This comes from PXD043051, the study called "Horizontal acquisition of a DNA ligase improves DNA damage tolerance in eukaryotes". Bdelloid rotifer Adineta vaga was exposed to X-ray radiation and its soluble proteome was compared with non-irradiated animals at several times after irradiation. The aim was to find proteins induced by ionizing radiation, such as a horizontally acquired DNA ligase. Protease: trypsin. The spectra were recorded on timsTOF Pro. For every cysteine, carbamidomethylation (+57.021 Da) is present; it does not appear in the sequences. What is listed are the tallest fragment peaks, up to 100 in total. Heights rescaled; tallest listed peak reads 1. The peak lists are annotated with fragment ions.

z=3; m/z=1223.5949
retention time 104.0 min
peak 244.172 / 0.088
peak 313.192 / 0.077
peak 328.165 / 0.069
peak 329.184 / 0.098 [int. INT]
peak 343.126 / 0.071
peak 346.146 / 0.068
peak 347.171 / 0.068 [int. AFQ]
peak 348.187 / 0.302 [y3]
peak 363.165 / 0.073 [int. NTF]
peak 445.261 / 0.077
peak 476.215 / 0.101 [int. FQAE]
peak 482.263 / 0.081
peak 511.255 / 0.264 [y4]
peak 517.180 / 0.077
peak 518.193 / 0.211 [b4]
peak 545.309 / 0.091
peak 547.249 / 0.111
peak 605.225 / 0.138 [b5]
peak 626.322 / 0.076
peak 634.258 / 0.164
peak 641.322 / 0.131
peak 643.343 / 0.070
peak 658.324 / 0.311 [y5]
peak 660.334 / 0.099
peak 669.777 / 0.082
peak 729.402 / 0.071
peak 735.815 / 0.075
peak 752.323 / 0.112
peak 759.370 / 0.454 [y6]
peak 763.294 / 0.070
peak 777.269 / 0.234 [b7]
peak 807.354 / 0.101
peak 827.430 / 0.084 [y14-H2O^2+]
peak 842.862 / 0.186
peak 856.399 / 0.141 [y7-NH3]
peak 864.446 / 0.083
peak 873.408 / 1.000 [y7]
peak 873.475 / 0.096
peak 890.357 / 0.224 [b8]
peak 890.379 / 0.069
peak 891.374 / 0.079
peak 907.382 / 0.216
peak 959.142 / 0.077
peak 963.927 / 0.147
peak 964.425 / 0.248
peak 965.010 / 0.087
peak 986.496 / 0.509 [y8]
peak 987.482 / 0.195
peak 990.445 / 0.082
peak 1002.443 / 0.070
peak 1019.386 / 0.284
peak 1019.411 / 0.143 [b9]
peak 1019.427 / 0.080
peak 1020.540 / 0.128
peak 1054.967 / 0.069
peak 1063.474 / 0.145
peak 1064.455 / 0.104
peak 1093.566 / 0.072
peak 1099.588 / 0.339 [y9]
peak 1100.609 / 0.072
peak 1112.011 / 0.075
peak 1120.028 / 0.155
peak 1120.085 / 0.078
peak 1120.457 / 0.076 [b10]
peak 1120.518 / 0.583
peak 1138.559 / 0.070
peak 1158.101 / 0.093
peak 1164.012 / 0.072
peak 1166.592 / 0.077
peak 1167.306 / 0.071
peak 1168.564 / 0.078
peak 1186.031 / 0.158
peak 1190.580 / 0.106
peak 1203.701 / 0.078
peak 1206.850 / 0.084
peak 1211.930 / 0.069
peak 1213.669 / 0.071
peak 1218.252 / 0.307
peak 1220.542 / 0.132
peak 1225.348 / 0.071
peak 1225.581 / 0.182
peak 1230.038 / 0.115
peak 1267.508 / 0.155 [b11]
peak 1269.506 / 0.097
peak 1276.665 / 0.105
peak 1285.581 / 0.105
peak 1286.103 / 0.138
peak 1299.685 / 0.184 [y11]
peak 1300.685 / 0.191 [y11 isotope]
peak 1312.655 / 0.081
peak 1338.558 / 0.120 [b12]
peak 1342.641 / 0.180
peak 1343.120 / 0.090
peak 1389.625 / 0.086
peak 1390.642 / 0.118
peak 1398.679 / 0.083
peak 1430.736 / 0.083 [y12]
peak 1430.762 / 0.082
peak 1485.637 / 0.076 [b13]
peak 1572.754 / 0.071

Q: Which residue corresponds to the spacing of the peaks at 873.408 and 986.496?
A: A difference of 113.088 is observed; it matches leucine or isoleucine (L/I), residue mass 113.084.

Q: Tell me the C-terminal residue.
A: Lysine, written K.

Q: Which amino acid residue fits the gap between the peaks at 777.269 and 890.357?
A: gap=113.088; residue=leucine or isoleucine (L/I); residue mass=113.084

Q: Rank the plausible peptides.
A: MEQESGDLETFAFQAEIAQLMSLIINTFYSNK
ID confidence: very strong